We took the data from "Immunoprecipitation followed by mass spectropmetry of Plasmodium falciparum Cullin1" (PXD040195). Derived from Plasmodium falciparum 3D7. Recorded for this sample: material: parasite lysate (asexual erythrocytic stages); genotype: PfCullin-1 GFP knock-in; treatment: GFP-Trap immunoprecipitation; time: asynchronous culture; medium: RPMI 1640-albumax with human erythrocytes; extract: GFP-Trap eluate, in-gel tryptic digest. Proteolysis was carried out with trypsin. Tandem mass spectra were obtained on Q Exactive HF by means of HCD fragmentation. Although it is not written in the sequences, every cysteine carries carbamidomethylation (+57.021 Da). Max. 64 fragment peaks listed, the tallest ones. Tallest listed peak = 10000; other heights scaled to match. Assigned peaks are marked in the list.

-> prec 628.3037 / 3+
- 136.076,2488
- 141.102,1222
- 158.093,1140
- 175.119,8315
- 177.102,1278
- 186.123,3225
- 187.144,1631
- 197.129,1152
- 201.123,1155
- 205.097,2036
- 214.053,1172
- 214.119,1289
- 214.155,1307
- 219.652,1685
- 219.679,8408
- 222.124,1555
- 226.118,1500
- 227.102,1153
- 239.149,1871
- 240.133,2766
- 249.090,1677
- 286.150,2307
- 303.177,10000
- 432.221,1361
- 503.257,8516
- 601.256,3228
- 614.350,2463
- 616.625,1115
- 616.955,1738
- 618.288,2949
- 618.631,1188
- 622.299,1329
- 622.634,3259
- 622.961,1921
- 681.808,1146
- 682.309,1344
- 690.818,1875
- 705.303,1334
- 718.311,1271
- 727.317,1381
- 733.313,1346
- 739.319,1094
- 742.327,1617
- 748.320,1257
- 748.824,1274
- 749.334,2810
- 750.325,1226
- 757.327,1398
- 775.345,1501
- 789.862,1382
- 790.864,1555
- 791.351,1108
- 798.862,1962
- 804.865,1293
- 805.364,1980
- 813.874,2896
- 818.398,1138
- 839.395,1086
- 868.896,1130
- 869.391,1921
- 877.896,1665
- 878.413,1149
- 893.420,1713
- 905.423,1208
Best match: none found
Neutral mass: 1881.889 Da